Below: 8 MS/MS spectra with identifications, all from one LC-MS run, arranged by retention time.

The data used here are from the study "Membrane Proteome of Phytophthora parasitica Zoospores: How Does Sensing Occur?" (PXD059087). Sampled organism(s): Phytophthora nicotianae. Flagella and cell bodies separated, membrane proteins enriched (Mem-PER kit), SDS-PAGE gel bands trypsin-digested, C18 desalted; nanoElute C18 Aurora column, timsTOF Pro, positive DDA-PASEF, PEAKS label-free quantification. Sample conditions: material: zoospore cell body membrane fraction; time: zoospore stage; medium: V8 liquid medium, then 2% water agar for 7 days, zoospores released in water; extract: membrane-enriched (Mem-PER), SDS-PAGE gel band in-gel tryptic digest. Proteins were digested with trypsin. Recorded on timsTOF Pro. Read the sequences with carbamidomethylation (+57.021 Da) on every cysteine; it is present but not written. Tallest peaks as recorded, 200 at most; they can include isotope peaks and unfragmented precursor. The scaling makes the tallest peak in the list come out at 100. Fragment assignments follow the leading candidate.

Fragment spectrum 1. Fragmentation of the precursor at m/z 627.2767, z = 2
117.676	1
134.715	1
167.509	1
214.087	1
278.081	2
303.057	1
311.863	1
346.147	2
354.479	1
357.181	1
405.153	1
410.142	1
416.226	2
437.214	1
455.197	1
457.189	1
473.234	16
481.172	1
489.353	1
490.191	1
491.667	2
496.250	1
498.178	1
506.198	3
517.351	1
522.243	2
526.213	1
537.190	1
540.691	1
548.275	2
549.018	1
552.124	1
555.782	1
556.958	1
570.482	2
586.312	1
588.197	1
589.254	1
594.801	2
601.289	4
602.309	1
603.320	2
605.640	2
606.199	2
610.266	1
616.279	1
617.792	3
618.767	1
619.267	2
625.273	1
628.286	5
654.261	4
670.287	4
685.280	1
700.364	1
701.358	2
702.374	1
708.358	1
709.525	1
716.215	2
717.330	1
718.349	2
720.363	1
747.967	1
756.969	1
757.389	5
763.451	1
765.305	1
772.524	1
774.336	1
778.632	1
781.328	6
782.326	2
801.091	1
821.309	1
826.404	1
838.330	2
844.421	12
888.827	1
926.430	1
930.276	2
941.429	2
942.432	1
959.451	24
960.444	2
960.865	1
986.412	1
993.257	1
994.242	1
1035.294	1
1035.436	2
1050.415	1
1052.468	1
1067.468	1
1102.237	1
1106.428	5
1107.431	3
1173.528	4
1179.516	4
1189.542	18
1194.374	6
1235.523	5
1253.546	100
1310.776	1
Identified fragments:
  473.234 y5
  601.289 y6
  700.364 y7
  757.389 y8
  844.421 y9
  959.451 y10
  410.142 b3
  781.328 b7
  838.330 b8
  1050.415 b10
  826.404 y9-H2O
  941.429 y10-H2O
  821.309 b8-NH3
  618.767 precursor-NH3++
  1253.546 precursor
  782.326 b7 isotope
  942.432 y10-H2O isotope
Putative IDs:
  FM[Oxidation]DSGVQGPDGK, probability 99%
Elemental formula: C52H80N14O20S | Monoisotopic mass: 1252.5394 Da | Intensity explained: 57% | Observed mass: 1252.539 Da | Order not fixed by the main ion series: F1-M2, P9-D10, G11-K12

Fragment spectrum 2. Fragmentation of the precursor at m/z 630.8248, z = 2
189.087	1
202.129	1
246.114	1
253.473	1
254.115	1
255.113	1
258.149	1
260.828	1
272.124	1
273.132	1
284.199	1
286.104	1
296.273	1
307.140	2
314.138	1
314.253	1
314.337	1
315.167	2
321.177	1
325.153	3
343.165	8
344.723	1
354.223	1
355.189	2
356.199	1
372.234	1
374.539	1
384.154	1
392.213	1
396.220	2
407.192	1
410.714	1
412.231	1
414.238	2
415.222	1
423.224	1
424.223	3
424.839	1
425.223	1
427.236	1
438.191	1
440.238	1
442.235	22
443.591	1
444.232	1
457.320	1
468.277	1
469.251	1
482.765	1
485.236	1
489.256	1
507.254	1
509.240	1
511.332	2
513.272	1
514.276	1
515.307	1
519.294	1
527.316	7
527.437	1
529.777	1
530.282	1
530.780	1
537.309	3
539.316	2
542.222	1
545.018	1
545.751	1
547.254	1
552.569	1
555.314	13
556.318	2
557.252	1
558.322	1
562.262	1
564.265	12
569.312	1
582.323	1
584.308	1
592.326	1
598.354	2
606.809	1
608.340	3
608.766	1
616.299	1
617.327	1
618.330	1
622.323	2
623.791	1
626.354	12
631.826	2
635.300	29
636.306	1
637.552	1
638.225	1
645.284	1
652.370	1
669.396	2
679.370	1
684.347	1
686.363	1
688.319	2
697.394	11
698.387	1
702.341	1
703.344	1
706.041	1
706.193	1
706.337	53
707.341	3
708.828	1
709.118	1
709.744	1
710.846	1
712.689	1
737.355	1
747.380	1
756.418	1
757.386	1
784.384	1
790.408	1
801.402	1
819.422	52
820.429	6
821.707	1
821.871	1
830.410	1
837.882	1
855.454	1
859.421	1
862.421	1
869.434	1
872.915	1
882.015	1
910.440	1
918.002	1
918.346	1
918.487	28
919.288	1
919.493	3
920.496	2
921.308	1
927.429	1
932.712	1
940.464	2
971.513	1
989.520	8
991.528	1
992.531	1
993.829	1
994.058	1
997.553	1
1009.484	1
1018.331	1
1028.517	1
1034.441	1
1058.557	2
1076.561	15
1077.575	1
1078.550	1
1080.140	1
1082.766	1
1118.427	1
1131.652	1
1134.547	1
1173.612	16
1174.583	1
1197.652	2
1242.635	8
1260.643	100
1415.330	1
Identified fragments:
  321.177 y3
  392.213 y4
  564.265 y6
  635.300 y7
  706.337 y8
  819.422 y9
  918.487 y10
  989.520 y11
  1076.561 y12
  1173.612 y13
  272.124 b3
  343.165 b4
  442.235 b5
  555.314 b6
  626.354 b7
  697.394 b8
  869.434 b10
  940.464 b11
  688.319 y8-H2O
  801.402 y9-H2O
  971.513 y11-H2O
  1058.557 y12-H2O
  529.777 y12-H2O++
  254.115 b3-H2O
  325.153 b4-H2O
  424.223 b5-H2O
  537.309 b6-H2O
  608.340 b7-H2O
  679.370 b8-H2O
  1009.484 b12-H2O
  315.167 a4
  414.238 a5
  527.316 a6
  598.354 a7
  669.396 a8
  622.323 precursor-NH3++
  1260.643 precursor
  284.199 int AVI
  539.316 int PSAVIA
  425.223 b5-H2O isotope
  530.282 y12-H2O++ isotope
  556.318 b6 isotope
  636.306 y7 isotope
  707.341 y8 isotope
  820.429 y9 isotope
  919.493 y10 isotope
  920.496 y10 2nd isotope
Putative IDs:
  SPSAVIAAGDASSK, probability 99%
Elemental formula: C52H89N15O21 | Monoisotopic mass: 1259.6357 Da | Intensity explained: 86% | Observed mass: 1259.635 Da | Order not fixed by the main ion series: G9-D10, S12-K14

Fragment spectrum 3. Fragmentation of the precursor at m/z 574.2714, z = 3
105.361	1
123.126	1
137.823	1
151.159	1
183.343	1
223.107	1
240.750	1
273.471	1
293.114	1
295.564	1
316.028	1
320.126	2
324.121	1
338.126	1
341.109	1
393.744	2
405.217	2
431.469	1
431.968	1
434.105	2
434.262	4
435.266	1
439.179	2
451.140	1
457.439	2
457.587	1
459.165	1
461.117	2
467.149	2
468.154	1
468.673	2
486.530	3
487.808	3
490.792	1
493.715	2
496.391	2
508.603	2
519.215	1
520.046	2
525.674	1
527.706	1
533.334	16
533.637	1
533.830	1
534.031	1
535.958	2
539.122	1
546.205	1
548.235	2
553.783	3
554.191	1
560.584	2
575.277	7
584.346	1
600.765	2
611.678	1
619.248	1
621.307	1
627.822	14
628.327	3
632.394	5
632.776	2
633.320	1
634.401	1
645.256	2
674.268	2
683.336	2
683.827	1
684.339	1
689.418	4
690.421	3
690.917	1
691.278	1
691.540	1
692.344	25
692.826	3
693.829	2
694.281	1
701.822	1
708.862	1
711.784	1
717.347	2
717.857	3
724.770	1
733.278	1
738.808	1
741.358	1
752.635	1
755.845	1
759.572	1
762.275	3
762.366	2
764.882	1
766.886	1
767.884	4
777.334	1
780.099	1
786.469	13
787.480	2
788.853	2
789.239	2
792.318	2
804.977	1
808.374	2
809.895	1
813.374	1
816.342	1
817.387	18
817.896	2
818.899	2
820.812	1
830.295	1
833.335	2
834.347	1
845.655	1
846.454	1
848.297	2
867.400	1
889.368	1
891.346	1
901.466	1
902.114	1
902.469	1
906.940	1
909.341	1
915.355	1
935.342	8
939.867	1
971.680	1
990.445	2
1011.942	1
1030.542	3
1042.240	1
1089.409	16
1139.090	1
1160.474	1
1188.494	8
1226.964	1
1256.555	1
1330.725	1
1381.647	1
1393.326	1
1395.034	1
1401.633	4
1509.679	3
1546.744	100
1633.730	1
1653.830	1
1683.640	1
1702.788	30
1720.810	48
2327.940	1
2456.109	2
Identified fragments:
  434.262 y4
  533.334 y5
  632.394 y6
  689.418 y7
  786.469 y8
  393.744 y8++
  1030.542 y10
  627.822 y12++
  692.344 y13++
  1546.744 y14
  817.387 y15++
  691.278 b6
  935.342 b8
  1089.409 b10
  1188.494 b11
  683.336 y13-H2O++
  683.827 y13-NH3++
  764.882 y14-H2O++
  808.374 y15-H2O++
  320.126 b3-H2O
  459.165 b8-H2O++
  1720.810 precursor
  293.114 int YE
  435.266 y4 isotope
  628.327 y12++ isotope
  690.421 y7 isotope
  817.896 y15++ isotope
Putative IDs:
  SSYESHEDPGVVSVTK, probability 99%
Elemental formula: C73H113N19O29 | Monoisotopic mass: 1719.7952 Da | Intensity explained: 64% | Observed mass: 1719.792 Da | Order not fixed by the main ion series: S5-H6, E7-D8, S13-K16

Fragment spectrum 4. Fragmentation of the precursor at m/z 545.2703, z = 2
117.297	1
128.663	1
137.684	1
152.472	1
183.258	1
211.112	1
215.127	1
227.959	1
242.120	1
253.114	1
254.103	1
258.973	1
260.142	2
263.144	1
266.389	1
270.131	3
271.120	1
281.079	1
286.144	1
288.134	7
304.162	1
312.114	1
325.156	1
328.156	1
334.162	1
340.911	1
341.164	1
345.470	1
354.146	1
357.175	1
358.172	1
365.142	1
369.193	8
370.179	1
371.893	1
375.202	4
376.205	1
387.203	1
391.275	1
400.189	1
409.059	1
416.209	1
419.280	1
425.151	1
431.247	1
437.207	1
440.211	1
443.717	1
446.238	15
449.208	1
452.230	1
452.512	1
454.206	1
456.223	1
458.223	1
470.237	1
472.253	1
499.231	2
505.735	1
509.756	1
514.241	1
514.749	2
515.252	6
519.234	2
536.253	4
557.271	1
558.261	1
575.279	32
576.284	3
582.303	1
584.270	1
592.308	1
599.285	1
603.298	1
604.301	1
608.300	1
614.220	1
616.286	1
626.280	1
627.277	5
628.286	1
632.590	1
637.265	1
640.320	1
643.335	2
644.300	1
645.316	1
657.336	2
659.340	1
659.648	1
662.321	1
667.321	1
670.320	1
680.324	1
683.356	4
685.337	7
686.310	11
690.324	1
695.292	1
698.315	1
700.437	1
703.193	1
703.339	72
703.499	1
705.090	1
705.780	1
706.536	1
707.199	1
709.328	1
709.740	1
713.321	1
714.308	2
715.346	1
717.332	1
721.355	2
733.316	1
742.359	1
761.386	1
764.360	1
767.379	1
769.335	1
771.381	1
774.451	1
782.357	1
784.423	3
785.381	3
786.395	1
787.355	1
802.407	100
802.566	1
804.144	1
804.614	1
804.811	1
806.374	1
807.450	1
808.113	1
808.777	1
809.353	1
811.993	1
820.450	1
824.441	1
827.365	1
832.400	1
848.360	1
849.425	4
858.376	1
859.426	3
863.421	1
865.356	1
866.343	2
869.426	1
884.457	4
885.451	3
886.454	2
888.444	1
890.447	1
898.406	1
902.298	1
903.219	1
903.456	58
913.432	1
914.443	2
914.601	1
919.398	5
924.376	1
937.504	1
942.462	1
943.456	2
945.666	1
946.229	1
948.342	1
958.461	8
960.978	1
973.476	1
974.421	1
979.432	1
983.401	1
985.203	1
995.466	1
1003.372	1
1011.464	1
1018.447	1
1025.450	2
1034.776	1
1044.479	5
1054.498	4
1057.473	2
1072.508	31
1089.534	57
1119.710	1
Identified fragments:
  304.162 y2
  375.202 y3
  446.238 y4
  575.279 y5
  703.339 y6
  802.407 y7
  903.456 y8
  452.230 y8++
  288.134 b2
  387.203 b3
  644.300 b5
  715.346 b6
  358.172 y3-NH3
  557.271 y5-H2O
  686.310 y6-NH3
  785.381 y7-NH3
  443.717 y8-NH3++
  369.193 b3-H2O
  627.277 b5-NH3
  698.315 b6-NH3
  260.142 a2
  1089.534 precursor
  357.175 int VQE
  458.223 int TVQE
  376.205 y3 isotope
  576.284 y5 isotope
  628.286 b5-NH3 isotope
Putative IDs:
  WTVQEAAER, probability 99%
Elemental formula: C47H72N14O16 | Monoisotopic mass: 1088.5251 Da | Intensity explained: 66% | Observed mass: 1088.526 Da | Order not fixed by the main ion series: E8-R9

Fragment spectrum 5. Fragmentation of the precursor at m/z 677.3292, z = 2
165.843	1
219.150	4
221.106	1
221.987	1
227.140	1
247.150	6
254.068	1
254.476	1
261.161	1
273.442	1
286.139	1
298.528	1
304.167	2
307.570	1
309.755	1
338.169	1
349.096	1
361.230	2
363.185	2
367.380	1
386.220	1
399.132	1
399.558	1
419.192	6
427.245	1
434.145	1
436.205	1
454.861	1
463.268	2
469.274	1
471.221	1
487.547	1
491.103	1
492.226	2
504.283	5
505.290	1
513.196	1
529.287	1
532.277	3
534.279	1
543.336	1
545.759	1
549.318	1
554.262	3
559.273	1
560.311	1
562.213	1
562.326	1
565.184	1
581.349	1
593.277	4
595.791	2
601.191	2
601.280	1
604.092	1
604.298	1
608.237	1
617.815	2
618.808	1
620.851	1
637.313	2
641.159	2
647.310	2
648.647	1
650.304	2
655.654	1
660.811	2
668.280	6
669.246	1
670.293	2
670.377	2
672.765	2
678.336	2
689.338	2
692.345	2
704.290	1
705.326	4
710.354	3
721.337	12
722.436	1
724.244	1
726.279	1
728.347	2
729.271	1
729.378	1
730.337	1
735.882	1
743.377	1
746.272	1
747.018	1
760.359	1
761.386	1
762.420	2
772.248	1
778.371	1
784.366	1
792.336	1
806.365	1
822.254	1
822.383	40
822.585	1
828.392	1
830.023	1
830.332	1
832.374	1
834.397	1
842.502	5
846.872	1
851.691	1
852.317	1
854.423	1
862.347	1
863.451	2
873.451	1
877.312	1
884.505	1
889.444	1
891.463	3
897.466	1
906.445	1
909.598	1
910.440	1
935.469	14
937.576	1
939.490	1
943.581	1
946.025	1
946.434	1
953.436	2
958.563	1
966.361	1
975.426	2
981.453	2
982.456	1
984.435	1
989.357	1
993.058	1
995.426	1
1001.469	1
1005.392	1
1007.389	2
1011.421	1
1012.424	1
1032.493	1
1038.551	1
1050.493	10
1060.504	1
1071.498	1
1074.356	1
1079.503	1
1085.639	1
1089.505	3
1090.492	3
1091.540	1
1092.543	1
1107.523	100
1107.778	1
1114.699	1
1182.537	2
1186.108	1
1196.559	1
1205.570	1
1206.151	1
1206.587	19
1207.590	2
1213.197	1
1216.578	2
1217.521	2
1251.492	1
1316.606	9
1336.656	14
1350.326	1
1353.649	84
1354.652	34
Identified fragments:
  363.185 y3
  492.226 y4
  593.277 y5
  721.337 y6
  822.383 y7
  935.469 y8
  1050.493 y9
  1107.523 y10
  554.262 y10++
  1206.587 y11
  304.167 b3
  419.192 b4
  532.277 b5
  761.386 b7
  1032.493 y9-H2O
  1089.505 y10-H2O
  1090.492 y10-NH3
  743.377 b7-H2O
  1060.504 b10-H2O
  219.150 a2
  504.283 a5
  1353.649 precursor
  286.139 int GDI
  505.290 a5 isotope
  1207.590 y11 isotope
  1354.652 precursor isotope
Putative IDs:
  FVGDITQTESEK, probability 99%
Elemental formula: C58H92N14O23 | Monoisotopic mass: 1352.6460 Da | Intensity explained: 67% | Observed mass: 1352.644 Da | Order not fixed by the main ion series: S10-K12

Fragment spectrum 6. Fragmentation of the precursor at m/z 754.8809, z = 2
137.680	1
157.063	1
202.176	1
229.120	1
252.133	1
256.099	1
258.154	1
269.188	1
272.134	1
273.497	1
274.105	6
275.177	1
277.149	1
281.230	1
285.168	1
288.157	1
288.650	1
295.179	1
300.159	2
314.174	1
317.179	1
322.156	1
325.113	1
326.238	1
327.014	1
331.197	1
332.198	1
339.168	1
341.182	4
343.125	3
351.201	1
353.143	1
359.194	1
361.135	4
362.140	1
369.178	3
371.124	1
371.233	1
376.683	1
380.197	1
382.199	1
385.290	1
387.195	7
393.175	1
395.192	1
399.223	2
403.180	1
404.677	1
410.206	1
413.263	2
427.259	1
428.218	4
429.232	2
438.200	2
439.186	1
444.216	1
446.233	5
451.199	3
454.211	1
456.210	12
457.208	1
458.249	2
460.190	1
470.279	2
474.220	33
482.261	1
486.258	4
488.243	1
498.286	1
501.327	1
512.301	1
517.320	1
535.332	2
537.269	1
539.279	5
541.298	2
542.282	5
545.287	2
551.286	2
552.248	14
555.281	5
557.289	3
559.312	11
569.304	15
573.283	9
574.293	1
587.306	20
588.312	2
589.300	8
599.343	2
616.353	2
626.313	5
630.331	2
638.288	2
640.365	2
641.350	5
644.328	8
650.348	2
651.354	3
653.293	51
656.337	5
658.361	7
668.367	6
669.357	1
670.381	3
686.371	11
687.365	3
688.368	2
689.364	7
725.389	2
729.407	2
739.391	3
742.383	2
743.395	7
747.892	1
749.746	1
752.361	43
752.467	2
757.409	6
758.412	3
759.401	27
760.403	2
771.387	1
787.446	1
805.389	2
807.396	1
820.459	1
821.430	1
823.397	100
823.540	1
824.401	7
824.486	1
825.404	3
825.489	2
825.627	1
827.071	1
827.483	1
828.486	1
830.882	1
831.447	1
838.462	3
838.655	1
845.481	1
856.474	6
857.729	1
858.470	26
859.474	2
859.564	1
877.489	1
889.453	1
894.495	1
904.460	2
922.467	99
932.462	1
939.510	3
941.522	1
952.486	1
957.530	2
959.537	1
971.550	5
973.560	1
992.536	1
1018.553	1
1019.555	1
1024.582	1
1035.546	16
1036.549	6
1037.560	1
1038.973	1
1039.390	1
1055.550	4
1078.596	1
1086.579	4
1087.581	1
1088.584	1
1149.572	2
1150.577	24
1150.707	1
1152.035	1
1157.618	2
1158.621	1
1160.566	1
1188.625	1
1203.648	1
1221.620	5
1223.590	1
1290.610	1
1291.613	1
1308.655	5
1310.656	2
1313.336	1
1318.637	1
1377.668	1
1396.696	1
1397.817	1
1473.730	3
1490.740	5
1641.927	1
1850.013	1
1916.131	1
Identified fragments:
  322.156 y2
  451.199 y3
  552.248 y4
  653.293 y5
  752.361 y6
  823.397 y7
  922.467 y8
  1035.546 y9
  1150.577 y10
  1221.620 y11
  1308.655 y12
  288.157 b3
  359.194 b4
  474.220 b5
  587.306 b6
  686.371 b7
  757.409 b8
  856.474 b9
  957.530 b10
  258.154 y2-CH4SO
  488.243 y4-CH4SO
  688.368 y6-CH4SO
  759.401 y7-CH4SO
  805.389 y7-H2O
  858.470 y8-CH4SO
  904.460 y8-H2O
  971.550 y9-CH4SO
  1086.579 y10-CH4SO
  1157.618 y11-CH4SO
  1377.668 y13-H2O
  341.182 b4-H2O
  456.210 b5-H2O
  569.304 b6-H2O
  668.367 b7-H2O
  739.391 b8-H2O
  838.462 b9-H2O
  939.510 b10-H2O
  331.197 a4
  559.312 a6
  828.486 a9
  229.120 int DI
  274.105 int SAD
  361.135 int SSAD
  399.223 int ADIV
  332.198 a4 isotope
  362.140 int SSAD isotope
  588.312 b6 isotope
  758.412 b8 isotope
  760.403 y7-CH4SO isotope
  824.401 y7 isotope
  825.404 y7 2nd isotope
  859.474 y8-CH4SO isotope
  1036.549 y9 isotope
  1037.560 y9 2nd isotope
  1087.581 y10-CH4SO isotope
  1088.584 y10-CH4SO 2nd isotope
  1158.621 y11-CH4SO isotope
Putative IDs:
  LSSADIVAVTTEM[Oxidation]R, probability 99%
Elemental formula: C62H109N17O24S | Monoisotopic mass: 1507.7552 Da | Intensity explained: 72% | Observed mass: 1507.747 Da | Order not fixed by the main ion series: L1-S2, M13-R14

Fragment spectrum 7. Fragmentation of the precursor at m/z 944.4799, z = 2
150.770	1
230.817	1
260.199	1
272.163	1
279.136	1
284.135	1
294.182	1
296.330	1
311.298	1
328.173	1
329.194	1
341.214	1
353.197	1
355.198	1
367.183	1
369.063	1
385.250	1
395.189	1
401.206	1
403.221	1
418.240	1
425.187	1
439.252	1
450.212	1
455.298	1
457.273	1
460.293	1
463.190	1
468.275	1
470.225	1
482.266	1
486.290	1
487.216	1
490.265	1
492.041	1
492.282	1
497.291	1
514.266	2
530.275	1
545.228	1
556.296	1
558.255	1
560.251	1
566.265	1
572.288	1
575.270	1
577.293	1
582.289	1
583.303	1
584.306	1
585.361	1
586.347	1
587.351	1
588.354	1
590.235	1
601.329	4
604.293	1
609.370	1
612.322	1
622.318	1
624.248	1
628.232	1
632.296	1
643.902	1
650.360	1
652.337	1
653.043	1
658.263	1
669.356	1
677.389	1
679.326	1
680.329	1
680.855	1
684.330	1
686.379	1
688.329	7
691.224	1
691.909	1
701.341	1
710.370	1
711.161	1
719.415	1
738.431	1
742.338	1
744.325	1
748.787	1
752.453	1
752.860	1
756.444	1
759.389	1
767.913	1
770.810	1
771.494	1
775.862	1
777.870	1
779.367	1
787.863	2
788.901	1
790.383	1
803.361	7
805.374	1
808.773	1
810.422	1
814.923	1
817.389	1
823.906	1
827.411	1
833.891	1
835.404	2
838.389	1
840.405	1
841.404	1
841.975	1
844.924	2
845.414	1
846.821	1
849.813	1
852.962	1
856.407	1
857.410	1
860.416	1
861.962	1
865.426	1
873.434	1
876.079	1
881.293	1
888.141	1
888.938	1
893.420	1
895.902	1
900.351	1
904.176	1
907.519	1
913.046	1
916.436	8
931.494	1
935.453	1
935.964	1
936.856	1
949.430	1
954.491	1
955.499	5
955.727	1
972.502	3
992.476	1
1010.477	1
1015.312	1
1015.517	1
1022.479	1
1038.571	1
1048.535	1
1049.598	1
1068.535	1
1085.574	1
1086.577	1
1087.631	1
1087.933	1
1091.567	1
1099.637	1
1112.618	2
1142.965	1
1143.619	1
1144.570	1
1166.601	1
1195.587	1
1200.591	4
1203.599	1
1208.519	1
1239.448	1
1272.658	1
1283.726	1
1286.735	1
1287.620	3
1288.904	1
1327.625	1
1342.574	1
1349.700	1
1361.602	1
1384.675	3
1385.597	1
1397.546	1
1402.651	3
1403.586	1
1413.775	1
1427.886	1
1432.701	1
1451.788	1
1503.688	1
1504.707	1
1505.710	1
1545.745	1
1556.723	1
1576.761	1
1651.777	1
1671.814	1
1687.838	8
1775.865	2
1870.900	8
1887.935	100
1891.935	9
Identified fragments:
  294.182 y2
  514.266 y4
  688.329 y6
  803.361 y7
  916.436 y8
  1015.517 y9
  572.288 y10++
  1402.651 y13
  1503.688 y14
  787.863 y15++
  1687.838 y16
  385.250 b4
  486.290 b5
  601.329 b6
  873.434 b9
  972.502 b10
  1085.574 b11
  1200.591 b12
  1287.620 b13
  1385.597 y13-NH3
  1556.723 y15-H2O
  779.367 y15-NH3++
  835.404 y16-H2O++
  468.275 b5-H2O
  583.303 b6-H2O
  856.407 b9-NH3
  954.491 b10-H2O
  1576.761 b16-H2O
  935.453 precursor-H2O++
  1887.935 precursor
  272.163 int SLA
  401.206 int LATD
  584.306 b6-H2O isotope
  857.410 b9-NH3 isotope
  1086.577 b11 isotope
Putative IDs:
  LSLATDSGQVIDSSGYFK, probability 99%
Elemental formula: C83H130N20O30 | Monoisotopic mass: 1886.9262 Da | Intensity explained: 56% | Observed mass: 1886.945 Da | Order not fixed by the main ion series: L1-S2, S7-G8, G15-Y16, F17-K18

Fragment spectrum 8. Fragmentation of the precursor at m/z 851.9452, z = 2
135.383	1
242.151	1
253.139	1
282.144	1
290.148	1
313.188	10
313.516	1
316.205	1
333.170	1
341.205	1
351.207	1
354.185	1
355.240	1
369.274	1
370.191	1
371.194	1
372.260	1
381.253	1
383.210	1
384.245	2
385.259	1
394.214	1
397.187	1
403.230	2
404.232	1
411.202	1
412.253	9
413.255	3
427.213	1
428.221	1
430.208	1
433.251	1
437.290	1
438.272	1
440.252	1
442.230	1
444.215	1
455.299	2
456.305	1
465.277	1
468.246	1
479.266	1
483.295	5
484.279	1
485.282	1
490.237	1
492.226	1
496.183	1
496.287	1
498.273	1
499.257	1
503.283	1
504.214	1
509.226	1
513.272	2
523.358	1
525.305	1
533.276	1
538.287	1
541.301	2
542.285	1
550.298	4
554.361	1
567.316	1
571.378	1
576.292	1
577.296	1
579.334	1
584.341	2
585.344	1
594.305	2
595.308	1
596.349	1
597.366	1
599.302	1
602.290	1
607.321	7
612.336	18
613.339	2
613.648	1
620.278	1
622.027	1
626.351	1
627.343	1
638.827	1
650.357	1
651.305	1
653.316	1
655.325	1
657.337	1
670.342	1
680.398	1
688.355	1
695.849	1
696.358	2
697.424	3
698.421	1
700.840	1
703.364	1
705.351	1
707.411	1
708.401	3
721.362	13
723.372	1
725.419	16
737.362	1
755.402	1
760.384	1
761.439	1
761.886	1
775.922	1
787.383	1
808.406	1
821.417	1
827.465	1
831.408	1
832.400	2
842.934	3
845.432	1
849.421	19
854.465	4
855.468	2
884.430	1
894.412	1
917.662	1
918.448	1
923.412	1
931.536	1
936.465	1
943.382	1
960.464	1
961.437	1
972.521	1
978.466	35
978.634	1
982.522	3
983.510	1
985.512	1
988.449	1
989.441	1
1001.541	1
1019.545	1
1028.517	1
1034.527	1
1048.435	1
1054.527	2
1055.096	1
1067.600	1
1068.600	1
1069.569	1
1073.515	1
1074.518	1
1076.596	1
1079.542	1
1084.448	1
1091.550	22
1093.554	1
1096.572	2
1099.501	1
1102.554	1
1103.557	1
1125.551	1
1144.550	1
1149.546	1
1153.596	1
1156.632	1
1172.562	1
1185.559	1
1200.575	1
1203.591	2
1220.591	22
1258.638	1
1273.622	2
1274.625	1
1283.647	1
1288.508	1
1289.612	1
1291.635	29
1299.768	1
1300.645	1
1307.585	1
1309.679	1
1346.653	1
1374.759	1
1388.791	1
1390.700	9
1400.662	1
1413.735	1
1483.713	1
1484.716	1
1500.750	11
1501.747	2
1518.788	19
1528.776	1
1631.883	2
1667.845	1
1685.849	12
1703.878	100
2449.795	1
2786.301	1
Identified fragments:
  290.148 y2
  403.230 y3
  550.298 y4
  607.321 y5
  721.362 y6
  849.421 y7
  978.466 y8
  1091.550 y9
  1220.591 y10
  1291.635 y11
  1390.700 y12
  695.849 y12++
  313.188 b3
  412.253 b4
  483.295 b5
  612.336 b6
  725.419 b7
  854.465 b8
  982.522 b9
  1096.572 b10
  1153.596 b11
  1300.645 b12
  1413.735 b13
  1528.776 b14
  533.276 y4-NH3
  831.408 y7-H2O
  832.400 y7-NH3
  960.464 y8-H2O
  961.437 y8-NH3
  602.290 y10-NH3++
  1273.622 y11-H2O
  1500.750 y13-H2O
  465.277 b5-H2O
  707.411 b7-H2O
  708.401 b7-NH3
  1079.542 b10-NH3
  455.299 a5
  584.341 a6
  697.424 a7
  842.934 precursor-H2O++
  242.151 int LQ
  371.194 int IEQ
  404.232 y3 isotope
  413.255 b4 isotope
  456.305 a5 isotope
  585.344 a6 isotope
  613.339 b6 isotope
  698.421 a7 isotope
  855.468 b8 isotope
  1274.625 y11-H2O isotope
  1501.747 y13-H2O isotope
Putative IDs:
  ALQVAEIEQNGFLDR, probability 99%
Elemental formula: C74H119N21O25 | Monoisotopic mass: 1701.8686 Da | Intensity explained: 56% | Observed mass: 1701.876 Da | Order not fixed by the main ion series: A1-Q3